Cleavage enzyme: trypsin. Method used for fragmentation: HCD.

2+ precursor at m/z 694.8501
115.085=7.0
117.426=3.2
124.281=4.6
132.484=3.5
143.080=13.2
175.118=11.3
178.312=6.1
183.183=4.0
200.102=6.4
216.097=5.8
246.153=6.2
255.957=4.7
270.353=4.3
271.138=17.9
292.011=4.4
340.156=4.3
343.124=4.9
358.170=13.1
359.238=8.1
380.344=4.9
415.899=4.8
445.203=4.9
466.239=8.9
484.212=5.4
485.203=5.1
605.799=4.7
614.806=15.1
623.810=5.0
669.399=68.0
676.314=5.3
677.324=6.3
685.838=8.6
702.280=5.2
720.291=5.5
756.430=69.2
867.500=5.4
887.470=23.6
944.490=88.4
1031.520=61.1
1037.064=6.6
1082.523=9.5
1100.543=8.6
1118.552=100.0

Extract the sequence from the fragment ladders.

A neutral mass of 1387.686 Da follows from the precursor at m/z 694.8501 with charge 2+.

Series: y; read from: C-terminus; start: water plus a proton (19.018):
y1 175.118: +156.100 = R
y2 246.153: +71.035 = A
y3 359.238: +113.085 = L/I
y 669.399: +310.161 = a gap (residues unknown)
y 756.430: +87.031 = S
y 887.470: +131.040 = M
y 944.490: +57.020 = G
y 1031.520: +87.030 = S
y 1118.552: +87.032 = S
Remainder from the last y ion to MH+: 270.14 = a gap that may be N + R (this step gives no order)

For the b series, read from the N-terminus and start from a proton (1.007):
b2 143.080: +142.073 = a mass that would fit A + A
b3 271.138: +128.058 = Q
b4 358.170: +87.032 = S
b5 445.203: +87.033 = S
b 720.291: +275.088 = a gap that may be M(+15.99) + Q (this step gives no order)

These steps get as far as (142.073 Da)QSSGMS(310.161 Da)LAR, leaving the gaps open. Leu and Ile weigh the same, so both are written L.

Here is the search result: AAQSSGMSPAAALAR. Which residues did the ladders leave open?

Gap 142.073 -> AA (142.074)
Gap 310.161 -> PAAA (310.164)
The whole peptide comes to 1387.688 Da, against 1387.686 measured.

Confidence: 0.99
Peak assignments: 115.085: a2 | 143.080: b2 | 175.118: y1 | 200.102: int. AQ | 216.097: int. QS | 246.153: y2 | 271.138: b3 | 340.156: b4-H2O | 358.170: b4 | 359.238: y3 | 445.203: b5 | 484.212: b6-H2O | 614.806: y13-H2O^2+ | 623.810: y13^2+ | 669.399: y7 | 685.838: precursor-H2O^2+ | 702.280: b8-H2O | 720.291: b8 | 756.430: y8 | 887.470: y9 | 944.490: y10 | 1031.520: y11 | 1100.543: y12-H2O | 1118.552: y12